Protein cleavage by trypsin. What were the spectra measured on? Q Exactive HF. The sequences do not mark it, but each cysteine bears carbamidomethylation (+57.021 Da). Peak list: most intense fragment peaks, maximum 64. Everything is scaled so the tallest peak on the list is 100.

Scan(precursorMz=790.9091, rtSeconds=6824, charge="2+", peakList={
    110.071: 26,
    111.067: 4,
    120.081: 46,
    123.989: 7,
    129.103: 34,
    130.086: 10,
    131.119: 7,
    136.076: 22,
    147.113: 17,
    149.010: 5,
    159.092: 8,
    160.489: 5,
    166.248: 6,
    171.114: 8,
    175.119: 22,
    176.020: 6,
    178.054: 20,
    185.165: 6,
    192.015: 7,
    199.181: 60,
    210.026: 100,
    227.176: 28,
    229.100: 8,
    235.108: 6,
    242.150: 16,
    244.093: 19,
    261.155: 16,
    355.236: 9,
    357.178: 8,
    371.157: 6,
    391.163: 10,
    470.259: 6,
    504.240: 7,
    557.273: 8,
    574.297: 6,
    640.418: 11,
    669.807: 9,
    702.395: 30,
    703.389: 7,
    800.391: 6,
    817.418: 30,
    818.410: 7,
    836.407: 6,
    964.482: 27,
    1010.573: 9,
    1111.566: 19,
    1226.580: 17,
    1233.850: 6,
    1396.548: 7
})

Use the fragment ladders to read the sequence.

From precursor m/z 790.9091 and charge 2+, the neutral mass comes to 1579.804 Da.

y ladder, starting at 19.018 for water plus a proton, read from the C-terminus:
y1 147.113: +128.095 = K
y2 261.155: +114.042 = N
y? 702.395: +441.240 = a gap that this step does not resolve
y? 817.418: +115.023 = a mass that would fit D
y? 964.482: +147.064 = F
y? 1111.566: +147.084 = F
y? 1226.580: +115.014 = D
From the final y ion to the whole peptide (MH+): 354.23 = a gap that this step does not resolve

b ions, from the N-terminus, starting at a proton (1.007):
b2 227.176: +226.169 = a mass that would fit L/I + L/I
b3 355.236: +128.060 = Q
b4 470.259: +115.023 = D

The steps fix [226.169 Da]QDFF[115.023 Da][441.240 Da]NK, where a mass stands for residues that they leave open.

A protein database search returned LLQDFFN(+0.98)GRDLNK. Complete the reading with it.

LL weighs 226.168, for the gap of 226.169.
N(+0.98) weighs 115.027, for the gap of 115.023.
GRDL weighs 441.234, for the gap of 441.240.
Calculated mass 1579.799 Da; observed 1579.804 Da.

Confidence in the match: 95%
Assigned peaks: 120.081 is Imm-F, 129.103 is y1-H2O, 130.086 is y1-NH3, 147.113 is y1, 199.181 is a2, 227.176 is b2, 242.150 is int(LQ), 244.093 is int(QD), 261.155 is y2, 355.236 is b3, 357.178 is int(LQD), 391.163 is int(QDF), 470.259 is b4, 702.395 is y6, 800.391 is y7-NH3, 817.418 is y7, 964.482 is y8, 1111.566 is y9, 1226.580 is y10